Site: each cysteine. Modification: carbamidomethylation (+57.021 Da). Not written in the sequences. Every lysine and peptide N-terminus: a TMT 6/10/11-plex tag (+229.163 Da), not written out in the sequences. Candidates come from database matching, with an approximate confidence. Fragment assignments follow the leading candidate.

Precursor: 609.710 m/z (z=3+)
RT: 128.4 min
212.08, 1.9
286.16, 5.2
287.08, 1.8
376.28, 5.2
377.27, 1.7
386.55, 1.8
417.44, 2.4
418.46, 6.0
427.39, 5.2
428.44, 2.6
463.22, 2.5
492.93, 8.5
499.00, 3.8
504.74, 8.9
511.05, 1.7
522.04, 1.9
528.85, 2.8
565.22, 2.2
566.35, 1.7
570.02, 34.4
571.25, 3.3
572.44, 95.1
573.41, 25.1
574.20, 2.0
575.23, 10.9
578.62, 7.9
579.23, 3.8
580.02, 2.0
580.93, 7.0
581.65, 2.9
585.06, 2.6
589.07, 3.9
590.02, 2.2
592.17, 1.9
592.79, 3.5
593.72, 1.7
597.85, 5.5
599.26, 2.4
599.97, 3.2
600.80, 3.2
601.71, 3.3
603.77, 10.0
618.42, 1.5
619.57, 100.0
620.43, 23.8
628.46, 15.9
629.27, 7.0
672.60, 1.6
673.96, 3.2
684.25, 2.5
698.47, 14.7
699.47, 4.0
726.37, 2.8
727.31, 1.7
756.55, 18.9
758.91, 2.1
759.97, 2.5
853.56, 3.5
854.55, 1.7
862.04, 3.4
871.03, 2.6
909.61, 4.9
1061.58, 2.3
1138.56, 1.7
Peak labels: 376.28 y1, 377.27 y1 isotope, 427.39 b6^2, 492.93 b7^2, 570.02 b9-H2O^2, 572.44 y3, 573.41 y3 isotope, 603.77 prec-H2O^3, 619.57 b10-H2O^2, 628.46 b10^2, 853.56 b6, 854.55 b6 isotope
Putative peptide: VVPQTVMATVPVK
How sure: strong
Close rivals: none
Chemical formula: C78[13C]8H149N17[15N]2O21S | Calculated mass: 1826.1105 Da | Share of listed intensity explained: 58% | Species: Homo sapiens | Precursor neutral mass: 1826.108 Da | Residues whose order the peaks leave open: V1-V6, A8-V10, P11-V12

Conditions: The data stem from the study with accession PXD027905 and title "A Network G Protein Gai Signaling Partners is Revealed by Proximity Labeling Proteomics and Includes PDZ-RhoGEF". Sample from Homo sapiens. The study used BioID2 proximity labeling in intact cells to find proteins that selectively interact with the GTP-bound (active) form of Gαi1. Biotinylated proteins from cells expressing BioID2-tagged Gαi1 constructs, including a constitutively active mutant, were compared by TMT 10-plex quantitative proteomics. All conditions are multiplexed in one pooled, fractionated sample. The proteins were cleaved with trypsin. Which instrument and fragmentation? Orbitrap Fusion and CID. Fragment masses are of low resolution, good to about 0.5 m/z.